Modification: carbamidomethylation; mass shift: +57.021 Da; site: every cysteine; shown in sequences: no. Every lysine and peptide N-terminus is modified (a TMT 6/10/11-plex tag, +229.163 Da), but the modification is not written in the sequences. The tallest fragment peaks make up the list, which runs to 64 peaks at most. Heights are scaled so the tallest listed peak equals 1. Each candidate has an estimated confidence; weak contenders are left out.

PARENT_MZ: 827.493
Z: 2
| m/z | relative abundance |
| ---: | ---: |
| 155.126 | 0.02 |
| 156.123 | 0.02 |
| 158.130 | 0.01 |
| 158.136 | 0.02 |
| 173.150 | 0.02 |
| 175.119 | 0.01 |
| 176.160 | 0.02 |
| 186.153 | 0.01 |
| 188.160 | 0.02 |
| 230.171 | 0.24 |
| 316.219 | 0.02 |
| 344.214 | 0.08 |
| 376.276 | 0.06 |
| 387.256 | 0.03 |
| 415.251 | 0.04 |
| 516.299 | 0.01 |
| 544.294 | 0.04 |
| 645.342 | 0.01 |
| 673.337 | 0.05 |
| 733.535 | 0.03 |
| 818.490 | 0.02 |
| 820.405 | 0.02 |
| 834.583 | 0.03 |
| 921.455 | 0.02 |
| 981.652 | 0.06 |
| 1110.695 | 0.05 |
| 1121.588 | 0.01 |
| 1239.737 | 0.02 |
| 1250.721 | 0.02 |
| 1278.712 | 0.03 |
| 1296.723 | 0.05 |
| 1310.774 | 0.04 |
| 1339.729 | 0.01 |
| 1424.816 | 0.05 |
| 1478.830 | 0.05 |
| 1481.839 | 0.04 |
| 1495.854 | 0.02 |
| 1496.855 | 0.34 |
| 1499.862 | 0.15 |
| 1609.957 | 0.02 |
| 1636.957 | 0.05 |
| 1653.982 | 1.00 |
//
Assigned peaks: 1653.98 parent, 230.17 tag ion, 344.21 b1, 981.65 y4, 376.28 y1, 1110.70 y5, 673.34 b4, 544.29 b3, 1310.77 y7, 415.25 b2, 1278.71 b7, 834.58 y3, 733.54 y2, 387.26 a2, 1239.74 y6, 818.49 parent-H2O++, 820.41 b5, 316.22 a1, 1250.72 a7, 921.46 b6, 516.30 a3, 645.34 a4
Candidate: NAEEFTKK
Chance of being right: 99%
Mods: only the fixed ones
Elemental formula: C66[13C]12H127N14[15N]3O21
Bonds covered: 7 of 7
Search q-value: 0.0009
Stretches of unproven order: none

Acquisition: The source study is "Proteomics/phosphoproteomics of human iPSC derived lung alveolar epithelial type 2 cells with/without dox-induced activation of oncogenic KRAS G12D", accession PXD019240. The sample comes from Homo sapiens. Proteolysis was carried out with trypsin. Instrument for these spectra: Q Exactive HF-X. These are deconvoluted peaks, so an ion of higher charge, the precursor included, can appear at its 1+ m/z.